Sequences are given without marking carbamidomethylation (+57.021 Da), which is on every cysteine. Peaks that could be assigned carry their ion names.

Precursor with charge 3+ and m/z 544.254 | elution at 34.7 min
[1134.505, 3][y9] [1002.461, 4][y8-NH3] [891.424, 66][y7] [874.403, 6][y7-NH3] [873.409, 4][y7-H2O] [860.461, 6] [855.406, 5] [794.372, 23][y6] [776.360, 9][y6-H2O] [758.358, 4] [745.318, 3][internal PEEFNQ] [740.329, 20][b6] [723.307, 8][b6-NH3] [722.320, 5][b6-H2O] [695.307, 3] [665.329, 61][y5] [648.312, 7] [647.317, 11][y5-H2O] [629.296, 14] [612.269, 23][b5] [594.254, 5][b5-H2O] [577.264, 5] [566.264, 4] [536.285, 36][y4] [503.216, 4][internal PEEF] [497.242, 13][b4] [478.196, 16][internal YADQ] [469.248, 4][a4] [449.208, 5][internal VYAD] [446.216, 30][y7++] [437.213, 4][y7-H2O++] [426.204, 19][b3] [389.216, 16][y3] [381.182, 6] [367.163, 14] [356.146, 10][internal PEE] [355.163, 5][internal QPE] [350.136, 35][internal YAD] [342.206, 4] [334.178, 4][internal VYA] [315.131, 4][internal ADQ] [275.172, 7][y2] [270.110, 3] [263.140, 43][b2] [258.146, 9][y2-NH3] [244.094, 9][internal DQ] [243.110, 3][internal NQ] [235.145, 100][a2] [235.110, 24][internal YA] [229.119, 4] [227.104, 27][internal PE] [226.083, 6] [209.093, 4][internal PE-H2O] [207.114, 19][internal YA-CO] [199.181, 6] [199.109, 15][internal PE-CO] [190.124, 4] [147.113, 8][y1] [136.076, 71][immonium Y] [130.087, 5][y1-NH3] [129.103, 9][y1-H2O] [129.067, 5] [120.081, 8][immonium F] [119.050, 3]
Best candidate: YVYADQPEEFNQK 99%
Monoisotopic mass: 1629.7311 Da
Share of listed intensity explained: 89%
Backbone bonds with an ion: 11 of 12
Protein's organism: Homo sapiens
Measured neutral mass: 1629.740 Da

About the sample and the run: In terms of species, the sample is from Homo sapiens. Dissociation method: HCD.